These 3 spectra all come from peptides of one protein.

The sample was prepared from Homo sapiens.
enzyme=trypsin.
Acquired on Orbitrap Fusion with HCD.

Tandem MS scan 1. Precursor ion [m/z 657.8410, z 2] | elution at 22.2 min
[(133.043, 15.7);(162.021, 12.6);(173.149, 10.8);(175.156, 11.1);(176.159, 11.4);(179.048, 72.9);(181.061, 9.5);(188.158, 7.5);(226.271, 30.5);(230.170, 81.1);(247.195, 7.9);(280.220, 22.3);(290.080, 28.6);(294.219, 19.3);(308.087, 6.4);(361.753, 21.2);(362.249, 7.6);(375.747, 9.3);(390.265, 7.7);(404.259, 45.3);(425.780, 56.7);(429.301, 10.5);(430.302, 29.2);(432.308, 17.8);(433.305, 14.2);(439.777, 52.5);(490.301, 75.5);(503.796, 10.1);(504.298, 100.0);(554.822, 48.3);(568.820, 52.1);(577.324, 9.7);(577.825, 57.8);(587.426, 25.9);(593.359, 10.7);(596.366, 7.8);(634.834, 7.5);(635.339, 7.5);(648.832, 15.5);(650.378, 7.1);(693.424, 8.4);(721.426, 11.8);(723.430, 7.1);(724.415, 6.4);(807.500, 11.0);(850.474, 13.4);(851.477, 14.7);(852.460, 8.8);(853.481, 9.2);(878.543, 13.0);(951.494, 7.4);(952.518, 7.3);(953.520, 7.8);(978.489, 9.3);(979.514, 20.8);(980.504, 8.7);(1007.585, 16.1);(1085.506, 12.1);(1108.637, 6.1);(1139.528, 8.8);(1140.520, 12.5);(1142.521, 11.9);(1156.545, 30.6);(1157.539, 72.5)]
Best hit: [+229.1629]-K[+229.1629]YGAEEC[+57.0215]
How sure: high
Alternative assignments: none found
Peak assignments: 179.048 y1 | 308.087 y2 | 587.426 b1 | 807.500 b3 | 878.543 b4 | 439.777 b4^2 | 1007.585 b5 | 504.298 b5^2 | 568.820 b6^2 | 290.080 y2-H2O | 648.832 p-H2O^2 | 133.043 immonium C(cam) | 230.170 whole tag

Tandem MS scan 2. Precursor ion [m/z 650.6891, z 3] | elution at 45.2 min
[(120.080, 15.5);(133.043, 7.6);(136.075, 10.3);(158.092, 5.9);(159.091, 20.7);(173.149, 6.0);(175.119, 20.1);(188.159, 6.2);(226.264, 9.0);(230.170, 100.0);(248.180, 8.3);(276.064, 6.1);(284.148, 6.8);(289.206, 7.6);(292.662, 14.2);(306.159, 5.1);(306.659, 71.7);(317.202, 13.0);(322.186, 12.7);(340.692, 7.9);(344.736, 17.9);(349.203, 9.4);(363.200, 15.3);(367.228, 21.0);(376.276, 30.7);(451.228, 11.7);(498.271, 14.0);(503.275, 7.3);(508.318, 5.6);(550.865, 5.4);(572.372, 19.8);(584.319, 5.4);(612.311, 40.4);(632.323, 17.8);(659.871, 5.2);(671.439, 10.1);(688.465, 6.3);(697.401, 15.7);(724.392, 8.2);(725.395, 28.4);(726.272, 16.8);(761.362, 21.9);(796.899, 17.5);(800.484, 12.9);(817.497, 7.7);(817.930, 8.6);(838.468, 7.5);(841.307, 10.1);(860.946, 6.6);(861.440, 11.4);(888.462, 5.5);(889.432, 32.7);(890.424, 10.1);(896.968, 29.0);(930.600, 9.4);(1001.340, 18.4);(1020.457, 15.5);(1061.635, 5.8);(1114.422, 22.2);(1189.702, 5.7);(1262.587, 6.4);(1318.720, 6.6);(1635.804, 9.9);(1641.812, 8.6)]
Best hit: [+229.1629]-SWEEQMIEVGRK[+229.1629]
How sure: high
Alternative assignments: none found
Peak assignments: 376.276 y1 | 688.465 y4 | 344.736 y4^2 | 817.497 y5 | 930.600 y6 | 1061.635 y7 | 1189.702 y8 | 1318.720 y9 | 659.871 y9^2 | 724.392 y10^2 | 317.202 b1 | 503.275 b2 | 632.323 b3 | 761.362 b4 | 889.432 b5 | 1020.457 b6 | 1262.587 b8 | 572.372 y3-NH3 | 671.439 y4-NH3 | 800.484 y5-NH3 | 289.206 a1 | 159.091 immonium W | 230.170 whole tag

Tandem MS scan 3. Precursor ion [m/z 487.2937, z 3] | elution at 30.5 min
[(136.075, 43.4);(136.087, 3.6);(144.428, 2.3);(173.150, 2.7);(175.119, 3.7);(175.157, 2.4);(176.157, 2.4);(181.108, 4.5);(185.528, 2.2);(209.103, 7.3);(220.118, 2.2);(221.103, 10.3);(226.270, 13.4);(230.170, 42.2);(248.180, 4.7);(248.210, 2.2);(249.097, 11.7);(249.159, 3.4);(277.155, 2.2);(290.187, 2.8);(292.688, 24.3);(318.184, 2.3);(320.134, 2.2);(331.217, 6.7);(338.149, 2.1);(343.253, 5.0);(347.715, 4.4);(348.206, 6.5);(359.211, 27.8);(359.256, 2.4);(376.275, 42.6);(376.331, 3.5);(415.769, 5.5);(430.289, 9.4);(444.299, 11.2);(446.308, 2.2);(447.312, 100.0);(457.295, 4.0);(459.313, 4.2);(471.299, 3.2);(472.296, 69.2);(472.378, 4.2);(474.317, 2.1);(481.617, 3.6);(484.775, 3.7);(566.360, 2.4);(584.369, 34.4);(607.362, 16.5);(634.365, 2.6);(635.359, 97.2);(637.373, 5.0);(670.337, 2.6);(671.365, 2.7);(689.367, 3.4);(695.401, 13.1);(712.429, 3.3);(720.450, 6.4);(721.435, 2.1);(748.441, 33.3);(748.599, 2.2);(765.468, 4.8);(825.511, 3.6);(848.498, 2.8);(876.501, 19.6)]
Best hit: [+229.1629]-ELYIQHAK[+229.1629]
How sure: high
Alternative assignments: none found
Peak assignments: 376.275 y1 | 447.312 y2 | 584.369 y3 | 292.688 y3^2 | 712.429 y4 | 825.511 y5 | 359.211 b1 | 472.296 b2 | 635.359 b3 | 748.441 b4 | 876.501 b5 | 430.289 y2-NH3 | 566.360 y3-H2O | 695.401 y4-NH3 | 348.206 y4-NH3^2 | 331.217 a1 | 444.299 a2 | 607.362 a3 | 720.450 a4 | 481.617 p-NH3^3 | 181.108 internal HA-CO | 209.103 internal HA | 249.159 internal LY-CO | 277.155 internal LY | 136.075 immonium Y | 230.170 whole tag

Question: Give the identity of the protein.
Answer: Transcription factor A, mitochondrial (TFAM, Q00059).

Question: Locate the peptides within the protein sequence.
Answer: ELYIQHAK (198-205), SWEEQMIEVGRK (217-228), KYGAEEC (240-246).

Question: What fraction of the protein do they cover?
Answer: Together they cover 27 out of 246 residues (11%).